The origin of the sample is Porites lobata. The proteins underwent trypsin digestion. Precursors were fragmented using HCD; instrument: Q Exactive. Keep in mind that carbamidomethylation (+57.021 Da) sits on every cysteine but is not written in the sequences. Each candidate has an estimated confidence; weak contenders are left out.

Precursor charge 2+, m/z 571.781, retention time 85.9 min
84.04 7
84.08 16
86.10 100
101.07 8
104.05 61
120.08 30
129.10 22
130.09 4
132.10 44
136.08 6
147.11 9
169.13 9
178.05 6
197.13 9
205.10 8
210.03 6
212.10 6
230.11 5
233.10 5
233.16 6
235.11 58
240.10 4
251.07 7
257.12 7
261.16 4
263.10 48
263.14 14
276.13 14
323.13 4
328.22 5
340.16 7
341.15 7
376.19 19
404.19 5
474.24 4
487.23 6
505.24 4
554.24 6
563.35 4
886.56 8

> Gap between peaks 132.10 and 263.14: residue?
The peaks are 131.04 apart, matching methionine (M) with residue mass 131.04.

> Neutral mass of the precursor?
That works out to 1141.547 Da: (m/z − 1.00728) × 2.

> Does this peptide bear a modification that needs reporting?
None.

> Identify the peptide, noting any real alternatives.
1. DFIFQQTML (confidence 95%)

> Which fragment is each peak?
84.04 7 Q-NH3 immonium
84.08 16 n/a
86.10 100 L/I immonium
101.07 8 Q immonium
104.05 61 M immonium
120.08 30 F immonium
129.10 22 n/a
130.09 4 n/a
132.10 44 y1
136.08 6 n/a
147.11 9 n/a
169.13 9 n/a
178.05 6 n/a
197.13 9 n/a
205.10 8 int(TM-CO)
210.03 6 n/a
212.10 6 int(QT-H2O)
230.11 5 int(QT)
233.10 5 int(TM)
233.16 6 int(FI-CO)
235.11 58 a2
240.10 4 n/a
251.07 7 n/a
257.12 7 int(QQ)
261.16 4 int(FI)
263.10 48 b2
263.14 14 y2
276.13 14 int(FQ)
323.13 4 n/a
328.22 5 n/a
340.16 7 n/a
341.15 7 n/a
376.19 19 b3
404.19 5 int(FQQ)
474.24 4 y4-H2O
487.23 6 n/a
505.24 4 b4-H2O
554.24 6 n/a
563.35 4 n/a
886.56 8 n/a

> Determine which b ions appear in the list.
b2 and b3.

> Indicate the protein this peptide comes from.
lactoylglutathione lyase (PLOB_00008721, A0ABN8QT14), residues 21 to 29.

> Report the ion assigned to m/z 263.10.
Peak m/z 263.10 -> b2: the first 2 residues (DF), charge 1+.

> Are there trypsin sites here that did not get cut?
None.